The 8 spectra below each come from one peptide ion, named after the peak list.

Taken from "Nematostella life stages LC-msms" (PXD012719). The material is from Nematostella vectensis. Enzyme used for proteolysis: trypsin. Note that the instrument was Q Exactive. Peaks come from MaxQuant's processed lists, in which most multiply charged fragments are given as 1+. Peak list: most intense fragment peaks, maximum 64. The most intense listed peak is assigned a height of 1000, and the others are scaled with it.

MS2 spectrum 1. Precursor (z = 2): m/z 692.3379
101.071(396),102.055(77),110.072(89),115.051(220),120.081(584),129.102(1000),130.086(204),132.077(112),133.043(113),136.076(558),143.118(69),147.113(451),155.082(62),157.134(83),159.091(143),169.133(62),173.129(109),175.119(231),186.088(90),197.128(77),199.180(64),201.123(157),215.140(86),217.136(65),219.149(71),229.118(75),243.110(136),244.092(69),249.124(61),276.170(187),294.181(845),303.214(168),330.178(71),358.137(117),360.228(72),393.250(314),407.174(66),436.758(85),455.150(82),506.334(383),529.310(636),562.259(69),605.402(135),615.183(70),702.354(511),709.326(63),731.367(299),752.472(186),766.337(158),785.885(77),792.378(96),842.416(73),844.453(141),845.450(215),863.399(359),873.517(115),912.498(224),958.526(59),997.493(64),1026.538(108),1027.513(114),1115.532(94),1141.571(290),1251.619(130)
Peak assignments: 147.113 (y(1)), 294.181 (y(2)), 393.250 (y(3)), 506.334 (y(4)), 605.402 (y(5)), 752.472 (y(6)), 912.498 (y(7)), 1026.538 (y(8)), 1141.571 (y(9)), 115.051 (b(2)), 243.110 (b(3)), 358.137 (b(4)), 129.102 (y(1)-H2O), 130.086 (y(1)-NH3), 276.170 (y(2)-H2O), 1251.619 (y(10)-H2O), 455.150 (b(5)-NH3), 615.183 (b(6)-NH3), 360.228 (internal FVL), 407.174 (internal C[+57.0215]FV), 101.071 (imm(Q)), 120.081 (imm(F)), 133.043 (imm(C(cam)))
ID: GGQDNC[+57.0215]FVLVFK [very strong]
Backbone bonds with an ion: 10 of 11
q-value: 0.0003
Measured neutral mass: 1382.661 Da

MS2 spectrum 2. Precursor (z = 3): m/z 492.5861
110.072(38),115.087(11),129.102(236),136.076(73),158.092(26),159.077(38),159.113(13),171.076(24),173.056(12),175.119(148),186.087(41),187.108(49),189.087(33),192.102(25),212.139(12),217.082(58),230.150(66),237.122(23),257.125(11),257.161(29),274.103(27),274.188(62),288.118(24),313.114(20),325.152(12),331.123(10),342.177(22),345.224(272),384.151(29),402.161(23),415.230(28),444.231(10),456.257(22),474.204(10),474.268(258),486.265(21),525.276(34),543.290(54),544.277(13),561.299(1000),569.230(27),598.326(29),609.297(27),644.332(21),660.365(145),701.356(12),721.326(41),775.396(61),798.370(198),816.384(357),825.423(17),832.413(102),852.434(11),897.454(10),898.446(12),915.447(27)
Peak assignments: 175.119 (y(1)), 274.188 (y(2)), 345.224 (y(3)), 474.268 (y(4)), 561.299 (y(5)), 660.365 (y(6)), 775.396 (y(7)), 832.413 (y(8)), 230.150 (b(2)), 415.230 (b(4)), 486.265 (b(5)), 543.290 (b(6)), 644.332 (b(7)), 701.356 (b(8)), 816.384 (b(9)), 915.447 (b(10)), 158.092 (y(1)-NH3), 257.161 (y(2)-NH3), 456.257 (y(4)-H2O), 544.277 (y(5)-NH3), 212.139 (b(2)-H2O), 525.276 (b(6)-H2O), 342.177 (b(8)-H2O 2+), 798.370 (b(9)-H2O), 897.454 (b(10)-H2O), 159.077 (internal GT), 159.113 (internal VS-CO), 173.056 (internal GD), 186.087 (internal GQ), 187.108 (internal VS), 189.087 (internal SE-CO), 217.082 (internal SE), 257.125 (internal GQA), 274.103 (internal TGD), 288.118 (internal SEA), 331.123 (internal GTGD)
ID: TKGQAGTGDVSEAVR [strong]
Backbone bonds with an ion: 12 of 14
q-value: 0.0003
Measured neutral mass: 1474.736 Da

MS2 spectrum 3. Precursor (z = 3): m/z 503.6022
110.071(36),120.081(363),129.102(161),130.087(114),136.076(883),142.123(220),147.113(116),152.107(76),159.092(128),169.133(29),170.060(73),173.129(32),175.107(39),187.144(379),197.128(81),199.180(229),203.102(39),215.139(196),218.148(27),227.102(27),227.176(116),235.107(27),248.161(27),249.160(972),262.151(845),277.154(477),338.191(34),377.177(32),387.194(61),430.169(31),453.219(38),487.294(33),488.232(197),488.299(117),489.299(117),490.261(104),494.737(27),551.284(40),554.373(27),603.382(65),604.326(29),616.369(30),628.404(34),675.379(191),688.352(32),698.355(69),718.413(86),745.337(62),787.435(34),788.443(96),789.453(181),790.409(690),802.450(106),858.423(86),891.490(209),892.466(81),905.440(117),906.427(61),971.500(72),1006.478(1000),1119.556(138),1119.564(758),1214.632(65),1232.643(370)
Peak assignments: 262.151 (y(2)), 377.177 (y(3)), 490.261 (y(4)), 675.379 (y(6)), 338.191 (y(6) 2+), 790.409 (y(7)), 905.440 (y(8)), 453.219 (y(8) 2+), 1006.478 (y(9)), 1119.564 (y(10)), 1232.643 (y(11)), 698.355 (y(12) 2+), 277.154 (b(2)), 387.194 (y(7)-NH3 2+), 494.737 (y(9)-H2O 2+), 551.284 (y(10)-H2O 2+), 1214.632 (y(11)-H2O), 249.160 (a(2)), 187.144 (internal LT-CO), 197.128 (internal LT-H2O), 199.180 (internal IL-CO), 215.139 (internal LT), 227.176 (internal IL), 136.076 (imm(Y))
ID: LYILTDDGKLDSR [very strong]
Backbone bonds with an ion: 10 of 12
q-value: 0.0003
Measured neutral mass: 1507.785 Da

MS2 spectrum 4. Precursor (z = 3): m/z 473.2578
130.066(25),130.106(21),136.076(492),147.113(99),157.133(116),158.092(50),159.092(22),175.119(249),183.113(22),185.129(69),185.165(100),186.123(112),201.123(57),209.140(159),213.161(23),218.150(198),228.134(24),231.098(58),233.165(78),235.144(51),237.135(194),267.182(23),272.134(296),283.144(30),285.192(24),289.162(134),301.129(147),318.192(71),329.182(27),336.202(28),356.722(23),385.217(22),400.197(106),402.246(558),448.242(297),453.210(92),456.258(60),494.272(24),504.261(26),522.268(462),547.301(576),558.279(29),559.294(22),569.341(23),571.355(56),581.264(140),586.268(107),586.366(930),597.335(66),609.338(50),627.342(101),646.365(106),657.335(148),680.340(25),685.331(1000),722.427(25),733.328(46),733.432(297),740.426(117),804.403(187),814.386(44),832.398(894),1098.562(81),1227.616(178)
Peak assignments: 175.119 (y(1)), 289.162 (y(2)), 402.246 (y(3)), 586.366 (y(5)), 733.432 (y(6)), 237.135 (b(2)), 336.202 (b(3)), 522.268 (b(5)), 685.331 (b(6)), 832.398 (b(7)), 158.092 (y(1)-NH3), 272.134 (y(2)-NH3), 385.217 (y(3)-NH3), 456.258 (y(4)-NH3), 569.341 (y(5)-NH3), 318.192 (b(3)-H2O), 504.261 (b(5)-H2O), 814.386 (b(7)-H2O), 209.140 (a(2)), 494.272 (a(5)), 657.335 (a(6)), 804.403 (a(7)), 157.133 (internal IA-CO), 185.129 (internal IA), 228.134 (internal IN), 136.076 (imm(Y))
ID: HVVGEYFIAINR [very strong]
Backbone bonds with an ion: 8 of 11
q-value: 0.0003
Measured neutral mass: 1416.752 Da

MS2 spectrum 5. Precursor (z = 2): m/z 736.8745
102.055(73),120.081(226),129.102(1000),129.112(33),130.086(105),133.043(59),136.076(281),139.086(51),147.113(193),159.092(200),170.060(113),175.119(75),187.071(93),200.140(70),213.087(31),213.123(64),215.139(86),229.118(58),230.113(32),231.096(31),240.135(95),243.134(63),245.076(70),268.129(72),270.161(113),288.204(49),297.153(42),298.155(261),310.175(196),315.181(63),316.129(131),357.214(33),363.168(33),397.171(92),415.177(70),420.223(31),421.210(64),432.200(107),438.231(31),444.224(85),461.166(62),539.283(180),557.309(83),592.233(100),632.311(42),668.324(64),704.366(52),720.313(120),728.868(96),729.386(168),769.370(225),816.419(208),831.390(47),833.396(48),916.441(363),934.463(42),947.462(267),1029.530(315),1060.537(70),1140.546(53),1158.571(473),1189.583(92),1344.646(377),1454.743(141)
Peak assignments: 147.113 (y(1)), 310.175 (y(2)), 438.231 (y(3)), 539.283 (y(4)), 668.324 (y(5)), 769.370 (y(6)), 916.441 (y(7)), 1029.530 (y(8)), 1158.571 (y(9)), 1344.646 (y(10)), 315.181 (b(2)), 444.224 (b(3)), 557.309 (b(4)), 934.463 (b(7)), 129.102 (y(1)-H2O), 130.086 (y(1)-NH3), 420.223 (y(3)-H2O), 421.210 (y(3)-NH3), 1140.546 (y(9)-H2O), 298.155 (b(2)-NH3), 213.087 (internal TE-H2O), 215.139 (internal EL-CO), 230.113 (internal TQ), 231.096 (internal TE), 243.134 (internal EL), 316.129 (internal WE), 102.055 (imm(E)), 120.081 (imm(F)), 136.076 (imm(Y)), 159.092 (imm(W))
ID: KWELFTETQYK [very strong]
Backbone bonds with an ion: 10 of 10
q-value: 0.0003
Measured neutral mass: 1471.734 Da

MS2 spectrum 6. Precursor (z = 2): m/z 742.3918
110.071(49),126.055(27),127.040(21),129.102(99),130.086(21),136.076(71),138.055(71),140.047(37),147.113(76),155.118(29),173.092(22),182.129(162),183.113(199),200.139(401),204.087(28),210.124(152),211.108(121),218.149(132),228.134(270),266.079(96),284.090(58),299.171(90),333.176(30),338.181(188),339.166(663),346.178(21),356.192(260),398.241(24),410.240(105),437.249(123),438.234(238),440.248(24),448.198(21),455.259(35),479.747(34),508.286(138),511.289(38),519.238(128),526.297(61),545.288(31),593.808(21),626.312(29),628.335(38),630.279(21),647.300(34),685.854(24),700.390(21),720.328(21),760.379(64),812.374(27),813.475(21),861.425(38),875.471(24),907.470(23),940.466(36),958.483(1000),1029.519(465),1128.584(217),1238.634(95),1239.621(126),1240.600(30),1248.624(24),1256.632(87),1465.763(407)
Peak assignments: 147.113 (y(1)), 218.149 (y(2)), 333.176 (y(3)), 448.198 (y(4)), 519.238 (y(5)), 647.300 (y(6)), 760.379 (y(7)), 861.425 (y(8)), 958.483 (y(9)), 479.747 (y(9) 2+), 1029.519 (y(10)), 1128.584 (y(11)), 1256.632 (y(12)), 228.134 (b(2)), 356.192 (b(3)), 455.259 (b(4)), 526.297 (b(5)), 129.102 (y(1)-H2O), 130.086 (y(1)-NH3), 630.279 (y(6)-NH3), 940.466 (y(9)-H2O), 1238.634 (y(12)-H2O), 1239.621 (y(12)-NH3), 210.124 (b(2)-H2O), 211.108 (b(2)-NH3), 338.181 (b(3)-H2O), 339.166 (b(3)-NH3), 437.249 (b(4)-H2O), 438.234 (b(4)-NH3), 508.286 (b(5)-H2O), 1248.624 (b(12)-H2O), 200.139 (a(2)), 299.171 (internal QVA), 398.241 (internal VQVA), 440.248 (internal PTLQ), 511.289 (internal PTLQA), 626.312 (internal PTLQAD)
ID: QVQVAPTLQADDAK [very strong]
Backbone bonds with an ion: 12 of 13
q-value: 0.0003
Measured neutral mass: 1482.769 Da

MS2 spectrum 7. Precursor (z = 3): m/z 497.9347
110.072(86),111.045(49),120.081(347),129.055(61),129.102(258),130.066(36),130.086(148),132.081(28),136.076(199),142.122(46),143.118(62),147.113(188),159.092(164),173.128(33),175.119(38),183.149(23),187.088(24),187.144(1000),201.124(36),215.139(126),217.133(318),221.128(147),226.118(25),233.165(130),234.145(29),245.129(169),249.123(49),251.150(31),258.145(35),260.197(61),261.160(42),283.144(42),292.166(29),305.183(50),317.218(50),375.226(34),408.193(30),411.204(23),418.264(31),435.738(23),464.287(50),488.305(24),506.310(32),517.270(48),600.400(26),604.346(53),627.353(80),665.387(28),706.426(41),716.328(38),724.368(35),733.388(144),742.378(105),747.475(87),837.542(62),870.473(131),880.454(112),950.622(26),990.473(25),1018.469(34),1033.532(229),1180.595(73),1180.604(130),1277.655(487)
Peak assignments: 147.113 (y(1)), 260.197 (y(2)), 317.218 (y(3)), 464.287 (y(4)), 627.353 (y(5)), 742.378 (y(6)), 870.473 (y(7)), 435.738 (y(7) 2+), 1033.532 (y(8)), 517.270 (y(8) 2+), 1180.604 (y(9)), 1277.655 (y(10)), 215.139 (b(2)), 129.102 (y(1)-H2O), 130.086 (y(1)-NH3), 724.368 (y(6)-H2O), 733.388 (b(6)-NH3), 187.144 (a(2)), 217.133 (internal PF-CO), 245.129 (internal PF), 292.166 (internal YK), 408.193 (internal PFY), 120.081 (imm(F)), 136.076 (imm(Y))
ID: TLPFYKDYFGIK [very strong]
Backbone bonds with an ion: 10 of 11
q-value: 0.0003
Measured neutral mass: 1490.782 Da

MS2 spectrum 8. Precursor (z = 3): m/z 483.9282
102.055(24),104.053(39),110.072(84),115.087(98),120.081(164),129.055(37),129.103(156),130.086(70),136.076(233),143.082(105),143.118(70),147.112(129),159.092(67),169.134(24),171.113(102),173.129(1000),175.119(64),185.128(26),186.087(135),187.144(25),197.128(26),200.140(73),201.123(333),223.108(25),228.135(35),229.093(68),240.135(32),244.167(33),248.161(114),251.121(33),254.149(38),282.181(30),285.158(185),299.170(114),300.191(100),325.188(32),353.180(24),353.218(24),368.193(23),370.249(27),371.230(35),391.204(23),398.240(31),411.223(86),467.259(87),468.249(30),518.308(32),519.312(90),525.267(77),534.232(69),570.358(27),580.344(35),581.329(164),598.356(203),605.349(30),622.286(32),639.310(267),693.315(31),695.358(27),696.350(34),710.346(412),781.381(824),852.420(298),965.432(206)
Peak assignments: 147.112 (y(1)), 248.161 (y(2)), 411.223 (y(3)), 525.267 (y(4)), 639.310 (y(5)), 710.346 (y(6)), 781.381 (y(7)), 852.420 (y(8)), 201.123 (b(2)), 300.191 (b(3)), 371.230 (b(4)), 598.356 (b(6)), 129.103 (y(1)-H2O), 130.086 (y(1)-NH3), 622.286 (y(5)-NH3), 693.315 (y(6)-NH3), 282.181 (b(3)-H2O), 353.218 (b(4)-H2O), 467.259 (b(5)-H2O), 468.249 (b(5)-NH3), 580.344 (b(6)-H2O), 581.329 (b(6)-NH3), 173.129 (a(2)), 570.358 (a(6)), 115.087 (internal AA-CO), 143.082 (internal AA), 143.118 (internal VA-CO), 171.113 (internal VA), 185.128 (internal LA), 186.087 (internal AN), 200.140 (internal NL-CO), 228.135 (internal NL), 229.093 (internal NN), 285.158 (internal VAN), 299.170 (internal ANL), 398.240 (internal LVAN), 136.076 (imm(Y))
ID: SLVANLAAANNYTK [very strong]
Backbone bonds with an ion: 11 of 13
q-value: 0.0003
Measured neutral mass: 1448.763 Da